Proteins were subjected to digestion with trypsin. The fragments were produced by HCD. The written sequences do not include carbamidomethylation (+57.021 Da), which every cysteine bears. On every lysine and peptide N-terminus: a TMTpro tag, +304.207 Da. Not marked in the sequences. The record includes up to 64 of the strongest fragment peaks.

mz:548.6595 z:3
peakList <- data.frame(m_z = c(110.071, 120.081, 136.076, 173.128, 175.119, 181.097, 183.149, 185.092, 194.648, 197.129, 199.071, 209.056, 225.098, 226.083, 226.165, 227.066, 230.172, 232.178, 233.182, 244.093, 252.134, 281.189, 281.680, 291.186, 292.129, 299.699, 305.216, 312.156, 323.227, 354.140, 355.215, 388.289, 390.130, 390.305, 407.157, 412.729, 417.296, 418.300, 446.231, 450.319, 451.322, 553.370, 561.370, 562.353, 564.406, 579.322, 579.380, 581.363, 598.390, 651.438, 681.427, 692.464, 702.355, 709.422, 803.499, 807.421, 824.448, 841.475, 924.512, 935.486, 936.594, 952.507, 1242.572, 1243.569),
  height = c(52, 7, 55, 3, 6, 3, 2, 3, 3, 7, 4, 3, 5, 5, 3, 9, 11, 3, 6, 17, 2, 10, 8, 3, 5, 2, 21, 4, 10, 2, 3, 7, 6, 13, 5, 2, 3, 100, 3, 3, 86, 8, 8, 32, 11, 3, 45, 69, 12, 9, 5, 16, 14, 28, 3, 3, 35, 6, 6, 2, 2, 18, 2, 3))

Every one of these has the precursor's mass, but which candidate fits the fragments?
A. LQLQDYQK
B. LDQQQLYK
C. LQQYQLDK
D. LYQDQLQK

D, that is, LYQDQLQK.

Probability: 0.99
Fragment assignments: 418.300: b1, 451.322: y1, 581.363: b2, 136.076: imm Y, 579.380: y2, 824.448: b4, 562.353: y2-NH3, 709.422: b3, 305.216: intact tag, 952.507: b5, 244.093: int QD, 692.464: y3, 390.305: a1, 561.370: y2-H2O, 281.680: y2-NH3(2+), 553.370: a2, 924.512: a5, 681.427: a3, 407.157: int YQD, 292.129: int YQ, 226.165: y1(2+), 807.421: b4-NH3, 803.499: y4-NH3, 935.486: b5-NH3